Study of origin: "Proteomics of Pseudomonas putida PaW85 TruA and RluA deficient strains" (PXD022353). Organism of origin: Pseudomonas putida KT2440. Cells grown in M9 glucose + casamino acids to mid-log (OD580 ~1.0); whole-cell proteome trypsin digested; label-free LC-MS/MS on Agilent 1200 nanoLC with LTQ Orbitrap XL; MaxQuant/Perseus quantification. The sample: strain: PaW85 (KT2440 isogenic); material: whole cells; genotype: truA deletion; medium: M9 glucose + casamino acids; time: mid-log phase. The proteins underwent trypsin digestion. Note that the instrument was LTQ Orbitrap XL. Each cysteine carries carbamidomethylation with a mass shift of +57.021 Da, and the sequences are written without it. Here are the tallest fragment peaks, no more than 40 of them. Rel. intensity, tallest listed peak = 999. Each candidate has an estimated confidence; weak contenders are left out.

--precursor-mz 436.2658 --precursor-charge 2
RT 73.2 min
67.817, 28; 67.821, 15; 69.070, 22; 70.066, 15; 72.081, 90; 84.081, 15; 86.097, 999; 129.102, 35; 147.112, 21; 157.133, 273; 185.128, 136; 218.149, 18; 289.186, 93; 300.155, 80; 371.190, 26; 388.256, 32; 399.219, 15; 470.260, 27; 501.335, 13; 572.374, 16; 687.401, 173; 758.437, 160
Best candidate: IADALVAAK
Conf.: 0.99
Modifications: none | Elemental formula: C39H70N10O12 | Calculated monoisotopic mass: 870.5175 Da | Mass error: -0.5 ppm | Explained intensity: 95% | Bonds covered: 8 of 8 | Residues the ladder does not order: none
Fragment matches: 147.112 y1; 218.149 y2; 289.186 y3; 388.256 y4; 501.335 y5; 572.374 y6; 687.401 y7; 758.437 y8; 185.128 b2; 300.155 b3; 371.190 b4; 129.102 y1-18; 157.133 a2; 399.219 int(DALV); 72.081 imm. V; 84.081 imm. K-17; 86.097 imm. L/I